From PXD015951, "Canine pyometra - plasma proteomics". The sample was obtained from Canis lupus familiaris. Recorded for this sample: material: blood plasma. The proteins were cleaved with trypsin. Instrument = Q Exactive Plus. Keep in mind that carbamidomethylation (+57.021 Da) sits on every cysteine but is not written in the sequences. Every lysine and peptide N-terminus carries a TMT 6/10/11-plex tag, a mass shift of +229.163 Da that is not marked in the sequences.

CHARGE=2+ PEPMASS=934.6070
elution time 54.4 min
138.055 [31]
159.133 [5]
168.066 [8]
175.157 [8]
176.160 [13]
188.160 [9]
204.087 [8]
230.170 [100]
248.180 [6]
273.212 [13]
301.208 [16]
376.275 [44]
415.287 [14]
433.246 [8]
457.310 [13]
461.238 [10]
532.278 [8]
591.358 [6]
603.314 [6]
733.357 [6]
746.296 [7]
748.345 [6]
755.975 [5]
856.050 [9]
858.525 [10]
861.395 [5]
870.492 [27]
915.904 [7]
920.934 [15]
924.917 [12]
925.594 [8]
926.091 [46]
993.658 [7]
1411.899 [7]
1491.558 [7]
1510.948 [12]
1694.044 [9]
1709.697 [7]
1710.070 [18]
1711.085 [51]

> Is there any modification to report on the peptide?
Modifications to report: none.

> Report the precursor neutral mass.
1867.199 Da = 2 × (m/z − 1.00728).

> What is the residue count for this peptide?
11 amino acid residues.

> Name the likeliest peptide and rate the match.
ARPVKPVASQK
Estimated confidence: 99%

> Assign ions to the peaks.
376.275 → y1
591.358 → y3
858.525 → y6
1411.899 → y9
301.208 → b1
457.310 → b2
993.658 → b5-NH3
273.212 → a1
925.594 → prec-H2O++
926.091 → prec-NH3++
230.170 → intact tag

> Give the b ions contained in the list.
b1 and b2.

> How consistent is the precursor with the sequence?
The theoretical value, m/z 934.6061, yields a relative error of +1.0 ppm.

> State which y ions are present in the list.
y1, y3, y6 and y9.